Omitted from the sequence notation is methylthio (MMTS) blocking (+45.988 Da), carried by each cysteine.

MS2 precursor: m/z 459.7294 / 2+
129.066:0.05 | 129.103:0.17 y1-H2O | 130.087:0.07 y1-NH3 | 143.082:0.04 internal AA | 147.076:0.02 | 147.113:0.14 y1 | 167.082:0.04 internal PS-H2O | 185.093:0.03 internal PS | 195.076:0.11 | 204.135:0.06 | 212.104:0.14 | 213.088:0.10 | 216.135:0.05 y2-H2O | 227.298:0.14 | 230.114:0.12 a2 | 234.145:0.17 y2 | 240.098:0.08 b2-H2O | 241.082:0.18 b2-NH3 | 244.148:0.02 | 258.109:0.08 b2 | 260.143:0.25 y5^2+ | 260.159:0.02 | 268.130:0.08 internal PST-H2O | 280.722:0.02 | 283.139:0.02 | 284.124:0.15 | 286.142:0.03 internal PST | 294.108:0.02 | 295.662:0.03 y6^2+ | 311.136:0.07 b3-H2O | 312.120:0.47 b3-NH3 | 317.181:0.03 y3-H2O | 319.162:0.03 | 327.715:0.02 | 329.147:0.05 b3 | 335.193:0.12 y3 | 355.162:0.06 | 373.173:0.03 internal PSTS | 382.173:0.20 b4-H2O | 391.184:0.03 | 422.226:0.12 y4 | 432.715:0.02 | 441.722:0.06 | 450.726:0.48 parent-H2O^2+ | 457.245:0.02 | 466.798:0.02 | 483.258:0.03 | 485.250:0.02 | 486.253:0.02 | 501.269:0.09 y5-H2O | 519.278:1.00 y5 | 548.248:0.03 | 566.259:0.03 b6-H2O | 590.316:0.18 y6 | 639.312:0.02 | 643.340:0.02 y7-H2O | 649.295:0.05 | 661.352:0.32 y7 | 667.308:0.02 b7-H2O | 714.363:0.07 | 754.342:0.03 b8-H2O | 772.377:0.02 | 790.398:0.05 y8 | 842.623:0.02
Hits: {"QEAAPSTSK": "99%"}
Modified residues: none | Explained intensity: 78% | Bond coverage: 8 of 8 | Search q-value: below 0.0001 | Neutral mass: 917.444 Da

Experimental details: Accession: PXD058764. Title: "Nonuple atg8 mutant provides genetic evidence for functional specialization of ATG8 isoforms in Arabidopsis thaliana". Source species: Arabidopsis thaliana. Recorded for this sample: strain: Col-0; material: seedlings, 7-day-old; extract: streptavidin pull-down of biotinylated proteins, on-bead trypsin digest. Peptides were generated by digestion with trypsin. Instrument = Orbitrap Exploris 480; fragmentation = HCD.